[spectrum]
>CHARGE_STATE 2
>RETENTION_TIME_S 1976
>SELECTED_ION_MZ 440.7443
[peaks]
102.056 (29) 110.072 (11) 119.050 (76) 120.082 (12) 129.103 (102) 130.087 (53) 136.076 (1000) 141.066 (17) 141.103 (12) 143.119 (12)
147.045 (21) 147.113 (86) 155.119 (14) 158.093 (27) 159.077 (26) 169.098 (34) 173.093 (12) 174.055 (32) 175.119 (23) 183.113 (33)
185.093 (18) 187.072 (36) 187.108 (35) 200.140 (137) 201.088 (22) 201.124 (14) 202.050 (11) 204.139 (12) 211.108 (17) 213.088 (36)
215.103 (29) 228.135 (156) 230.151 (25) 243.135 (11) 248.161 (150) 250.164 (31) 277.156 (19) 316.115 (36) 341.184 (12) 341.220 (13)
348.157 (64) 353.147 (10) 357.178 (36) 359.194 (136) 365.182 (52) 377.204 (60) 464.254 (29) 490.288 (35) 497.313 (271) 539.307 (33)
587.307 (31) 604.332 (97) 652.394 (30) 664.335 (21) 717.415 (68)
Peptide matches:
* YLNIETK (prob. 99%)
Formula: C40H65N9O13 | Calculated monoisotopic mass: 879.4702 Da | Precursor mass error: +4.4 ppm | Bonds covered: 6 of 6 | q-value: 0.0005 | Measured neutral mass: 879.474 Da
Fragment ions:
102.056  E immonium
129.103  y1-H2O+
130.087  y1-NH3+
136.076  Y immonium
147.113  y1+
200.140  int(LN-CO)
228.135  int(LN)
230.151  y2-H2O+
243.135  int(IE)
248.161  y2+
277.156  b2+
341.220  int(LNI)
357.178  int(NIE)
359.194  y3-H2O+
377.204  y3+
490.288  y4+
587.307  y5-NH3+
604.332  y5+
717.415  y6+

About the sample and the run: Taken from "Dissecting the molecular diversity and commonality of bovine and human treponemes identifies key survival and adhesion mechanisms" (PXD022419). Protease for the digest: trypsin. Data acquired on Q Exactive.